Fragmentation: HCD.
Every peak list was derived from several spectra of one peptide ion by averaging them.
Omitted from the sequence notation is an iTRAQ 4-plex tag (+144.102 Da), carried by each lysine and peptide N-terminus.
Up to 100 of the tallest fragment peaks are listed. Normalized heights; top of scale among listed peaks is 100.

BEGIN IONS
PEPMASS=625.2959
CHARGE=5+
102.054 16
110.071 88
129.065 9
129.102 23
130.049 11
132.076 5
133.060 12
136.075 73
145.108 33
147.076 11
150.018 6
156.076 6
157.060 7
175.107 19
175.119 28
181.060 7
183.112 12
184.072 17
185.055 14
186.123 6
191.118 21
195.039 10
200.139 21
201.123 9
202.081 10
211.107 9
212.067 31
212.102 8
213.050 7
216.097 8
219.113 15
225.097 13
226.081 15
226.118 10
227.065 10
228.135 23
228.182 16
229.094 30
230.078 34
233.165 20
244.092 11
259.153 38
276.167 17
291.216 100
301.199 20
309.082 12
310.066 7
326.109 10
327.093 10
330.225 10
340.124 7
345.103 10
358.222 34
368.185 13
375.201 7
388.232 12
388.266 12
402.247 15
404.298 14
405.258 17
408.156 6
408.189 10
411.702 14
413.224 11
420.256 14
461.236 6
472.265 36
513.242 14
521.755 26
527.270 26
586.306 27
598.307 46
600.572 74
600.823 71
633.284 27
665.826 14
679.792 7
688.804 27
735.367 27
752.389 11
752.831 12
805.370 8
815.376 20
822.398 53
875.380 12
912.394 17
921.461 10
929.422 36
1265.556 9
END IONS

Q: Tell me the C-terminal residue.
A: R (arginine).

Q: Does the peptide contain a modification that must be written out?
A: No, nothing to report.

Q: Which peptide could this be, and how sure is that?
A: NVNNNDNLAFLNNQQDDNVSHANHTR
Chance of being right: 99%
Other possibilities: none

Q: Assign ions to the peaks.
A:
- 110.071: H immonium
- 145.108: whole tag
- 175.119: y1
- 259.153: b1
- 276.167: y2
- 330.225: a2
- 345.103: int DDN
- 358.222: b2
- 368.185: y6²⁺
- 375.201: int FLN
- 411.702: y7²⁺
- 413.224: y3
- 461.236: y8²⁺
- 472.265: b3
- 527.270: y4
- 586.306: b4
- 598.307: y5
- 633.284: y11²⁺
- 688.804: y12-NH3²⁺
- 735.367: y6
- 752.831: y13-NH3²⁺
- 805.370: y7-NH3
- 815.376: b6
- 822.398: y7
- 875.380: y15²⁺
- 912.394: b7-NH3
- 921.461: y8
- 929.422: b7
- 1265.556: y11